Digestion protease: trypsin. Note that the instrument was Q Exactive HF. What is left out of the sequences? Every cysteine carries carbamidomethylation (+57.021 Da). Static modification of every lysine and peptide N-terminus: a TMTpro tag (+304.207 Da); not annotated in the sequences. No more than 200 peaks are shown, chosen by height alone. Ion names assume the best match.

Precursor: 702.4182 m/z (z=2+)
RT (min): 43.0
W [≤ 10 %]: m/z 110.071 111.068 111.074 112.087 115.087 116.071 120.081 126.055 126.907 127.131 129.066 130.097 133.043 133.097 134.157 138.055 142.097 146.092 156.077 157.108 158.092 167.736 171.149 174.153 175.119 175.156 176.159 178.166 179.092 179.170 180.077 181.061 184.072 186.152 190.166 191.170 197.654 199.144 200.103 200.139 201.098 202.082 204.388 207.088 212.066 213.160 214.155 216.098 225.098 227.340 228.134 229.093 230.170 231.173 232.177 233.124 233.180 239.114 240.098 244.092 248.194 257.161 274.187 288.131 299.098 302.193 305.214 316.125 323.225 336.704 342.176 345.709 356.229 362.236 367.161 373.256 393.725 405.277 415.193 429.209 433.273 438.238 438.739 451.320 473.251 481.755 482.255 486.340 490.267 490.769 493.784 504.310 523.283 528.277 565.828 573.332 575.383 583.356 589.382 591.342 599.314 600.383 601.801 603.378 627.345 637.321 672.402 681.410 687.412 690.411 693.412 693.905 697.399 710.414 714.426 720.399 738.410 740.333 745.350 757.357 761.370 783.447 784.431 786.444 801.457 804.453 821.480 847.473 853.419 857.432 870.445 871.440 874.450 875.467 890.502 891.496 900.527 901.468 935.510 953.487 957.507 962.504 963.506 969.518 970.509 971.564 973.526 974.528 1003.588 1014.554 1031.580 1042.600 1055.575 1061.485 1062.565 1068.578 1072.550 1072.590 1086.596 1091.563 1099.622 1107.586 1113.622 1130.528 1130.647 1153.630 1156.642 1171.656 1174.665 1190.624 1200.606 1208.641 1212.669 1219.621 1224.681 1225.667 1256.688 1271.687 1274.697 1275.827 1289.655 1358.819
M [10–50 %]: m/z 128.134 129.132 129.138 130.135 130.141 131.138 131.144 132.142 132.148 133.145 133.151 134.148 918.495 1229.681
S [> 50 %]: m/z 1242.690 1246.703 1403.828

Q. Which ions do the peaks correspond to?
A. 1403.828 = parent, 129.132 = reporter ion, 128.134 = reporter ion, 132.148 = reporter ion, 133.145 = reporter ion, 130.141 = reporter ion, 130.135 = reporter ion, 129.138 = reporter ion, 133.151 = reporter ion, 134.148 = reporter ion, 131.144 = reporter ion, 918.495 = b7, 131.138 = reporter ion, 132.142 = reporter ion, 175.119 = y1, 603.378 = b4, 1031.580 = b8, 504.310 = b3, 801.457 = y7, 971.564 = y9, 1042.600 = y10, 433.273 = b2, 804.453 = b6, 900.527 = y8, 690.411 = b5, 1130.647 = b9, 362.236 = b1, 901.468 = b7-NH3, 693.905 = parent-NH3++, 257.161 = y2-NH3, 373.256 = y3, 305.214 = intact tag, 583.356 = y5-NH3, 486.340 = y4, 693.412 = parent-H2O++, 697.399 = y6-NH3, 274.187 = y2, 714.426 = y6, 600.383 = y5, 356.229 = y3-NH3, 158.092 = y1-NH3, 405.277 = a2, 890.502 = a7, 575.383 = a4, 672.402 = b5-H2O, 1003.588 = a8, 112.087 = R-NH3 immonium, 127.131 = reporter ion, 1113.622 = b9-NH3, 1014.554 = b8-NH3, 786.444 = b6-H2O, 784.431 = y7-NH3, 157.108 = y1-H2O, 783.447 = y7-H2O, 134.157 = reporter ion

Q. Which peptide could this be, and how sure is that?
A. GAAVSNNIVVR
Reliability: firm

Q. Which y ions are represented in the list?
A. y1, y2, y3, y4, y5, y6, y7, y8, y9 and y10.

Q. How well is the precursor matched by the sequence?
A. The calculated m/z equals 702.4181; accordingly, the error equals +0.1 ppm.

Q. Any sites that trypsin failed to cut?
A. Missed cleavages: none.